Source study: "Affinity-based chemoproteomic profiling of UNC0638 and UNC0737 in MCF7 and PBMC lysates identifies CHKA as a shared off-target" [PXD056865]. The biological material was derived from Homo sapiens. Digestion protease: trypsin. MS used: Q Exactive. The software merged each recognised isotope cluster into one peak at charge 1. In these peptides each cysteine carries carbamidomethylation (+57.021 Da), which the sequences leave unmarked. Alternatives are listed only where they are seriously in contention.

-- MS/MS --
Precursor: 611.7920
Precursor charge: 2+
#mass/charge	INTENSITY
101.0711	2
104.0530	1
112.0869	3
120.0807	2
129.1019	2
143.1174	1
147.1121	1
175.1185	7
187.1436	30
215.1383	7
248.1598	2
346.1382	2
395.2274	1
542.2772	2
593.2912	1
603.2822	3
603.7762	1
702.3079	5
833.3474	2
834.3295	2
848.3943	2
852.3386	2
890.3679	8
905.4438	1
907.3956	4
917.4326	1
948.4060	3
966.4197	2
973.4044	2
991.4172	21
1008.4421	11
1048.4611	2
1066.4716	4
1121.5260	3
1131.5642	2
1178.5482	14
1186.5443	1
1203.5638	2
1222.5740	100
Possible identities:
1. TITGMCNNRR [fairly high, 90%]
Calculated mass: 1221.5707 Da | Precursor mass error: -1.0 ppm | Explained intensity: 79% | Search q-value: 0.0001 | Protein match: Myeloperoxidase (MPO, P05164) | Organism: Homo sapiens | Order not fixed by the main ion series: G4-R9
Peak identities:
precursor+ 1222.5740
a2+ 187.1436
y8-NH3+ 991.4172
y8+ 1008.4421
y7-NH3+ 890.3679
b2+ 215.1383
y1+ 175.1185
y5-NH3+ 702.3079
y7+ 907.3956
precursor-NH3++ 603.2822
imm(R-NH3) 112.0869
y9+ 1121.5260
y6-NH3+ 833.3474
y4-NH3+ 542.2772
b9+ 1048.4611
imm(M) 104.0530